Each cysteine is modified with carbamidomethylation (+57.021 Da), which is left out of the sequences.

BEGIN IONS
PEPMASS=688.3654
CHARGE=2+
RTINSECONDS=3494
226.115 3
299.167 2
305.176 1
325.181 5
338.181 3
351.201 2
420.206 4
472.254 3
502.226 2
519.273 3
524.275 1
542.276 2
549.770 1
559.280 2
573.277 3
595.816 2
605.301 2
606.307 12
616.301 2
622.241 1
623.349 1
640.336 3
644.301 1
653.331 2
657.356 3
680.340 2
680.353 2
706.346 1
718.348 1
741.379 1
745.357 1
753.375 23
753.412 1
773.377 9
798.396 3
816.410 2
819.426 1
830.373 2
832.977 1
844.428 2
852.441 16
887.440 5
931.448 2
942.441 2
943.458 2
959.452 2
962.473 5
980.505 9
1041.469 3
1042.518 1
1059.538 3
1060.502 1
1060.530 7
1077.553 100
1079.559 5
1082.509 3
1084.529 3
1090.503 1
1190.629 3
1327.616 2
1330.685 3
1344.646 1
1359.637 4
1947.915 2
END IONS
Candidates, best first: {"ANIPQVFSVDASK": 0.99}
Formula: C61H98N16O20 | Calculated monoisotopic mass: 1374.7143 Da | Precursor error: +1.4 ppm | Explained intensity: 66% | Cleavages seen: 9 of 12 | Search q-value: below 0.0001 | Observed mass: 1374.716 Da | Residues whose order the peaks leave open: A1-N2, A11-K13
Interpreted peaks:
226.115: int PQ
299.167: b3
305.176: y3
420.206: y4
472.254: int PQVF
519.273: y5
524.275: b5
559.280: int PQVFS
595.816: y11++
606.307: y6
623.349: b6
753.375: y7
852.441: y8
962.473: y9-H2O
980.505: y9
1059.538: y10-H2O
1060.530: y10-NH3
1077.553: y10
1190.629: y11

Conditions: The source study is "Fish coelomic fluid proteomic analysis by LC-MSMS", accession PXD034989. The digest was prepared with trypsin. The instrument was timsTOF Pro.